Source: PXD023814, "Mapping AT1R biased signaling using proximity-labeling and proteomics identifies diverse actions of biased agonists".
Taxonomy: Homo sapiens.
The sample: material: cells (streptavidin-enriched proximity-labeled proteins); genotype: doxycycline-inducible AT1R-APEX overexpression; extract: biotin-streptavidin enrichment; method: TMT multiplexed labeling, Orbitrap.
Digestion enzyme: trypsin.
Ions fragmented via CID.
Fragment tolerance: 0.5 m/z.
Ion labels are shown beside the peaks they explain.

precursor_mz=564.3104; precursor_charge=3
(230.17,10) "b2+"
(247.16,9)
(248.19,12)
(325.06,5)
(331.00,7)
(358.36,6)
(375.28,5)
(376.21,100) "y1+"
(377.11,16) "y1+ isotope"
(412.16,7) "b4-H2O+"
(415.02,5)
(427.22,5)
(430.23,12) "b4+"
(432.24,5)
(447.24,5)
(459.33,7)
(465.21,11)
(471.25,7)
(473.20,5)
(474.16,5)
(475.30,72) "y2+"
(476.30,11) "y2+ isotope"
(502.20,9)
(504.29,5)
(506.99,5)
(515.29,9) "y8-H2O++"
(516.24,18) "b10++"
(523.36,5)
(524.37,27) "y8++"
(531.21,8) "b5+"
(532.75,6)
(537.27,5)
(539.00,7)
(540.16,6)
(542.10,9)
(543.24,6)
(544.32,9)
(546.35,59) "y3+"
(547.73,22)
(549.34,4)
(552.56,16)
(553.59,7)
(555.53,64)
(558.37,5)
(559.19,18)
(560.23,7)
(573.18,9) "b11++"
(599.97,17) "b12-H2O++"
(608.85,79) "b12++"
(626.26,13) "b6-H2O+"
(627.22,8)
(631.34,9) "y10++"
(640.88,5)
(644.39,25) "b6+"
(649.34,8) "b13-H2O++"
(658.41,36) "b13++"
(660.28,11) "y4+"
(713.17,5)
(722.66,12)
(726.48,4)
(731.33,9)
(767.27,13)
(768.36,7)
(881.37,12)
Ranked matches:
1) TQTVTISDNANAVK(tmt)	almost certain
Formula: C68[13C]4H124N19[15N]O26
Monoisotopic mass: 1689.9100 Da
Explained intensity: 59%
Backbone bonds with an ion: 8 of 13
Residues whose order the peaks leave open: T1-Q2, T3-V4, S7-A10